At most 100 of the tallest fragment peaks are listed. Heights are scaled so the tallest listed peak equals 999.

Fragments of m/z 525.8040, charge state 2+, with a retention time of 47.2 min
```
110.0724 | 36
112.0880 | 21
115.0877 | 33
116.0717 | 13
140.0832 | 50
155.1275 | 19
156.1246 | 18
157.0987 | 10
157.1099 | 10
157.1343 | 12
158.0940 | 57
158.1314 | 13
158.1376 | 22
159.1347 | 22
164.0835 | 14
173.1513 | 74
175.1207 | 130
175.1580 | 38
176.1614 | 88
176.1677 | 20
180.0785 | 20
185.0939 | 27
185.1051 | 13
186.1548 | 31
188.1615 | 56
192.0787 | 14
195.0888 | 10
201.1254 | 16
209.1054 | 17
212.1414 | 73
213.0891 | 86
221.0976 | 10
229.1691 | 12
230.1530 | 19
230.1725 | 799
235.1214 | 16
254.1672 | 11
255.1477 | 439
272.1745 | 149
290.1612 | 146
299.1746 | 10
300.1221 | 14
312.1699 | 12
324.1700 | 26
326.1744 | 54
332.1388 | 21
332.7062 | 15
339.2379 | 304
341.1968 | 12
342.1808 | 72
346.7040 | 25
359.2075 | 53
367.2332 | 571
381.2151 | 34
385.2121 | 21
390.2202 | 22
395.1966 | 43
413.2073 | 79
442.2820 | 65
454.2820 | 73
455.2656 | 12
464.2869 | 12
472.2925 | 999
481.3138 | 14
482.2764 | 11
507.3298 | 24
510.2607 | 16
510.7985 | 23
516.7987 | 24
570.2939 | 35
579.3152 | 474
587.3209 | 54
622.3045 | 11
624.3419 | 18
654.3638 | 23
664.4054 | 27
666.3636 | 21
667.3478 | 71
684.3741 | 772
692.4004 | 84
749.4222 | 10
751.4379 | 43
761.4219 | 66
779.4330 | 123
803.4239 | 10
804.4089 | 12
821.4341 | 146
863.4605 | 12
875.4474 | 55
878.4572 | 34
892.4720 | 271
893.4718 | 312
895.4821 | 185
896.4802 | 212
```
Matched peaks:
mz,ion
175.1207,y1 +R
272.1745,y2 +P
359.2075,y3 +S
472.2925,y4 +L
587.3209,y5 +D
684.3741,y6 +P
367.2332,b1 +[TMT6plex]-H
464.2869,b2 +P
579.3152,b3 +D
692.4004,b4 +L
346.7040,b4²⁺
779.4330,b5 +S
390.2202,b5²⁺
157.1099,y1-H2O
158.0940,y1-NH3
255.1477,y2-NH3
341.1968,y3-H2O
342.1808,y3-NH3
454.2820,y4-H2O
455.2656,y4-NH3
570.2939,y5-NH3
666.3636,y6-H2O
667.3478,y6-NH3
761.4219,b5-H2O
381.2151,b5-H2O²⁺
339.2379,a1
664.4054,a4
751.4379,a5
516.7987,parent-H2O²⁺
157.0987,int SP-CO
185.0939,int SP
201.1254,int LS
213.0891,int PD
326.1744,int PDL
413.2073,int PDLS
510.2607,int PDLSP
110.0724,H immonium
112.0880,R-NH3 immonium
230.1725,tag ion
Interpretation: [TMT6plex]-HPDLSPR
P(correct): 0.99
Formula: C43[13C]4H76N13[15N]O13
Precursor mass error: +10.8 ppm
Intensity explained: 70%
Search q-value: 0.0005
Neutral mass: 1049.593 Da

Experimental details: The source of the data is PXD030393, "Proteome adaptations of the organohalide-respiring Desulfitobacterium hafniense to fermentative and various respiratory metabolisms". The sample analysed here came from Desulfitobacterium hafniense DCB-2. The sample: strain: DCB-2; material: cells; extract: OFF-Gel peptide fraction; fraction: 09. The proteins had been digested by trypsin. Acquisition: HCD on Orbitrap Fusion Lumos.